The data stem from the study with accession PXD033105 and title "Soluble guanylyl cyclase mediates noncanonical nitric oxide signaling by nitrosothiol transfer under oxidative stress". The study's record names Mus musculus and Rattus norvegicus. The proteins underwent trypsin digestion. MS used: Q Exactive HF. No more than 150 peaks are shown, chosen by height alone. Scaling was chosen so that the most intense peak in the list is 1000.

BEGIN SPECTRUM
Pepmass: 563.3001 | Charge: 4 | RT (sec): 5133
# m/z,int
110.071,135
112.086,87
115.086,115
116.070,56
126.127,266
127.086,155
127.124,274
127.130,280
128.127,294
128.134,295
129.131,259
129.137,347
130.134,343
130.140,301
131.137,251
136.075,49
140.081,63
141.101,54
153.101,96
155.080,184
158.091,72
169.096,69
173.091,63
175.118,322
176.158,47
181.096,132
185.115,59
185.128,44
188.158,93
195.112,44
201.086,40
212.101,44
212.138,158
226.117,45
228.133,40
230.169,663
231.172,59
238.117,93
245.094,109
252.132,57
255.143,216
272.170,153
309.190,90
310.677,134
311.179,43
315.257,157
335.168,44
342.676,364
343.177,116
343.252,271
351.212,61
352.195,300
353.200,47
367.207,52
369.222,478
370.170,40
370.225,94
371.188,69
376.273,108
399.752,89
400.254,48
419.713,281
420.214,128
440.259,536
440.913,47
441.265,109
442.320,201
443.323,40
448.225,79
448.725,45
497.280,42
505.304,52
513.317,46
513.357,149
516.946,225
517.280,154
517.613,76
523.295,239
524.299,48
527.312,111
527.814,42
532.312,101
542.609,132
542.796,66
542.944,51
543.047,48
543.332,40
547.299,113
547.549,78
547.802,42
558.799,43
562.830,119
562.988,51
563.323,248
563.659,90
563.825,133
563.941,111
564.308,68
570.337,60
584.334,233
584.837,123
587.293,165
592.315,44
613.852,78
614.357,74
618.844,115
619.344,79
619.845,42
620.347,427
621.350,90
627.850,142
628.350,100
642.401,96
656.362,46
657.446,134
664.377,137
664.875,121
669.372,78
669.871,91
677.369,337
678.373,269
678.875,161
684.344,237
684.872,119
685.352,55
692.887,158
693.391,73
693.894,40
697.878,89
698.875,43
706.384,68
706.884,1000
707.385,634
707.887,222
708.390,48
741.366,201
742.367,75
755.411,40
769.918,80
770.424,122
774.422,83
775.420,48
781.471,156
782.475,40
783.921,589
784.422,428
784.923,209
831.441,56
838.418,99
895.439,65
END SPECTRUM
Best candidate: [TMT6plex]-IVAERPGTNSTGPGPM[Oxidation]APPR
Confidence: confident, 99%
Mods: a TMT 6/10/11-plex tag on the N-terminus and oxidation on M16; Calculated mass: 2249.1789 Da; Error: -3.4 ppm; Backbone bonds with an ion: 17 of 19; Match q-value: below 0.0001; Measured neutral mass: 2249.171 Da
Matched peaks: Imm-R-NH3 = 112.086 | reporter ion = 126.127 | PG-CO internal = 127.086 | reporter ion = 127.124 | reporter ion = 127.130 | reporter ion = 128.127 | reporter ion = 128.134 | reporter ion = 129.131 | reporter ion = 129.137 | reporter ion = 130.134 | reporter ion = 130.140 | reporter ion = 131.137 | AP-CO internal = 141.101 | PG internal = 155.080 | y1-NH3+ = 158.091 | AP internal = 169.096 | AE-CO internal = 173.091 | y1+ = 175.118 | y3++ = 185.115 | PP internal = 195.112 | AE internal = 201.086 | GPG internal = 212.101 | whole tag = 230.169 | whole tag 13C = 231.172 | PM[Oxidation] internal = 245.094 | PGP internal = 252.132 | y2-NH3+ = 255.143 | y2+ = 272.170 | y6-CH4SO++ = 310.677 | RPG internal = 311.179 | a1+ = 315.257 | y6++ = 342.676 | y6++ 13C = 343.177 | b1+ = 343.252 | y3-H2O+ = 351.212 | y3-NH3+ = 352.195 | y3-NH3+ 13C = 353.200 | y3+ = 369.222 | PGTN internal = 370.170 | y3+ 13C = 370.225 | y7++ = 371.188 | b5++ = 399.752 | b5++ 13C = 400.254 | y8++ = 419.713 | y8++ 13C = 420.214 | y4+ = 440.259 | y4+ 13C = 441.265 | b2+ = 442.320 | b2+ 13C = 443.323 | y9++ = 448.225 | y9++ 13C = 448.725 | b3+ = 513.357 | y5-CH4SO+ = 523.295 | y5-CH4SO+ 13C = 524.299 | b8++ = 527.312 | b8++ 13C = 527.814 | prec-CH4SO++++ = 547.299 | prec-CH4SO++++ 13C = 547.549 | prec-CH4SO++++ 13C2 = 547.802 | prec-H2O++++ = 558.799 | b9++ = 584.334 | b9++ 13C = 584.837 | y5+ = 587.293 | b10-H2O++ = 618.844 | b10-H2O++ 13C = 619.344 | b10-H2O++ 13C2 = 619.845 | y6-CH4SO+ = 620.347 | y6-CH4SO+ 13C = 621.350 | b10++ = 627.850 | b10++ 13C = 628.350 | b4+ = 642.401 | b11-H2O++ = 669.372 | b11-H2O++ 13C = 669.871 | y7-CH4SO+ = 677.369 | y7-CH4SO+ 13C = 678.373 | y6+ = 684.344 | y6+ 13C = 685.352 | b12-H2O++ = 697.878 | b12++ = 706.884 | b12++ 13C = 707.385 | b12++ 13C2 = 707.887 | b12++ 13C3 = 708.390 | y7+ = 741.366 | y7+ 13C = 742.367 | b13++ = 755.411 | y8-CH4SO+ = 774.422 | y8-CH4SO+ 13C = 775.420 | b5-NH3+ = 781.471 | b5-NH3+ 13C = 782.475 | b14++ = 783.921 | b14++ 13C = 784.422 | b14++ 13C2 = 784.923 | y9-CH4SO+ = 831.441 | y8+ = 838.418 | y9+ = 895.439